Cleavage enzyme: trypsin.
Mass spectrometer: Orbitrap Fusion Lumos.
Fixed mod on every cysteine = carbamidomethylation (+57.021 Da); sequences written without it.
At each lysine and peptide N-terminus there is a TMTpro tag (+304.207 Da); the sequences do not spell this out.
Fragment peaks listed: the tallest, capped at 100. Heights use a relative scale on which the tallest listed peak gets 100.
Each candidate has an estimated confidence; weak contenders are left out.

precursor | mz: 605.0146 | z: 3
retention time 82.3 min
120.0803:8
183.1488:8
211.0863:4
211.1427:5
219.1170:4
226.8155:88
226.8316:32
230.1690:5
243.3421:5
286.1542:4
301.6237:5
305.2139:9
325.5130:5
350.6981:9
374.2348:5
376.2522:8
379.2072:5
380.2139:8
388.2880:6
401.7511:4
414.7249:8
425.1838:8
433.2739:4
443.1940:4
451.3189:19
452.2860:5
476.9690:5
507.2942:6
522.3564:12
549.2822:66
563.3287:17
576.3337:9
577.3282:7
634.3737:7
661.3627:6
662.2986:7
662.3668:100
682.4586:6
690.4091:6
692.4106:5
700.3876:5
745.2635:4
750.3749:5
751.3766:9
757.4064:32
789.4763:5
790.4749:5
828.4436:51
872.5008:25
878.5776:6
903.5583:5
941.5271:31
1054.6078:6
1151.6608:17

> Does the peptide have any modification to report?
No.

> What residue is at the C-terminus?
R, that is, arginine.

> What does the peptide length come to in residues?
It has 13 residues.

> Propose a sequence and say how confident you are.
#1 EDIPLLAGHFLQR	99%

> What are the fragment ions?
m/z 563.3287: y4
m/z 700.3876: y5
m/z 350.6981: y5^2+
m/z 757.4064: y6
m/z 379.2072: y6^2+
m/z 828.4436: y7
m/z 414.7249: y7^2+
m/z 941.5271: y8
m/z 1054.6078: y9
m/z 1151.6608: y10
m/z 576.3337: y10^2+
m/z 549.2822: b2
m/z 662.3668: b3
m/z 872.5008: b5
m/z 634.3737: a3
m/z 183.1488: internal IP-CO
m/z 211.1427: internal IP
m/z 452.2860: internal PLLAG
m/z 120.0803: immonium F
m/z 305.2139: cleaved tag

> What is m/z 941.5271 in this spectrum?
Ion y8 is the peak at m/z 941.5271: the last 8 residues (LAGHFLQR), charge 1+.

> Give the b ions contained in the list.
b2, b3 and b5.

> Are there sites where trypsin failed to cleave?
Missed cleavages: none.

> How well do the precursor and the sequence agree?
Calculation gives m/z 605.0146, hence an error of +0.1 ppm.